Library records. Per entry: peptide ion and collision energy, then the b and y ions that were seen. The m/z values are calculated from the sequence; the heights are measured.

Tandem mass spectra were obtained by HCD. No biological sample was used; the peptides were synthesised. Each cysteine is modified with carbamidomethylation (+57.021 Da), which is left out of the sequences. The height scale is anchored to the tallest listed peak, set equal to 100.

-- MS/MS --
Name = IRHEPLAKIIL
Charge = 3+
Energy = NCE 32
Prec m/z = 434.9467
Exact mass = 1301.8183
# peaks
132.102 35 [y1+] | 204.129 15 [b3++] | 245.186 15 [y2+] | 268.651 45 [b4++] | 270.192 35 [b2+] | 317.177 100 [b5++] | 373.719 20 [b6++] | 384.273 19 [y7++] | 407.251 91 [b3+] | 409.238 18 [b7++] |
473.285 41 [b8++] | 529.827 53 [b9++] | 536.294 85 [b4+] | 557.402 15 [y5+] | 670.486 6 [y6+] | 746.431 22 [b6+] | 817.468 57 [b7+] | 945.563 13 [b8+]

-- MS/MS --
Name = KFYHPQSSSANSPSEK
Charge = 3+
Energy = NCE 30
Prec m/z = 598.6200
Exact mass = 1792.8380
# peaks
147.113 11 [y1+] | 276.155 2 [y2+] | 337.176 6 [b5++] | 363.187 5 [y3+] | 401.206 22 [b6++] | 439.234 3 [b3+] | 444.722 6 [b7++] | 460.240 28 [y4+] | 488.238 6 [b8++] | 531.754 7 [b9++] |
547.272 16 [y5+] | 561.257 2 [y11++] | 567.272 8 [b10++] | 576.293 65 [b4+] | 609.784 100 [y12++] | 624.294 3 [b11++] | 661.315 25 [y6+] | 667.810 9 [b12++] | 678.313 14 [y13++] | 732.352 20 [y7+] |
759.852 16 [b14++] | 801.404 3 [b6+] | 819.384 21 [y8+] | 824.374 7 [b15++] | 833.379 56 [y15++] | 906.416 18 [y9+] | 993.448 58 [y10+] | 1121.507 3 [y11+] | 1218.560 23 [y12+]

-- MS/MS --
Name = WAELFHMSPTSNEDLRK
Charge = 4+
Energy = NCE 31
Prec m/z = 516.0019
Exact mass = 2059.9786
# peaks
147.113 23 [y1+] | 208.653 8 [y3++] | 258.124 21 [b2+] | 266.166 17 [y4++] | 303.214 8 [y2+] | 330.687 8 [y5++] | 353.852 4 [y9+++] | 387.709 32 [y6++] | 416.298 92 [y3+] | 431.225 36 [y7++] |
472.230 25 [y12+++] | 501.729 4 [b8++] | 521.252 36 [y13+++] | 530.275 100 [y9++] | 531.325 85 [y4+] | 558.947 34 [y14+++] | 573.791 66 [y10++] | 601.961 32 [y15+++] | 625.640 83 [y16+++] | 639.311 55 [y11++] |
660.367 75 [y5+] | 707.841 72 [y12++] | 774.410 64 [y6+] | 781.375 23 [y13++] | 837.917 28 [y14++] | 861.442 83 [y7+] | 962.490 21 [y8+] | 1059.543 17 [y9+] | 1146.575 19 [y10+]

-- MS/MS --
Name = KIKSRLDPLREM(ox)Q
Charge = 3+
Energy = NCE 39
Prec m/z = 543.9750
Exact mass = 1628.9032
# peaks
147.076 36 [y1+] | 242.186 18 [b2+] | 294.112 6 [y2+] | 307.211 3 [b5++] | 395.200 3 [y6++] | 421.266 79 [b7++] | 526.335 6 [b9++] | 630.822 30 [y10++] | 692.340 3 [y5+] | 694.869 91 [y11++] |
742.424 6 [b12++] | 751.411 58 [y12++] | 789.392 100 [y6+] | 841.525 3 [b7+]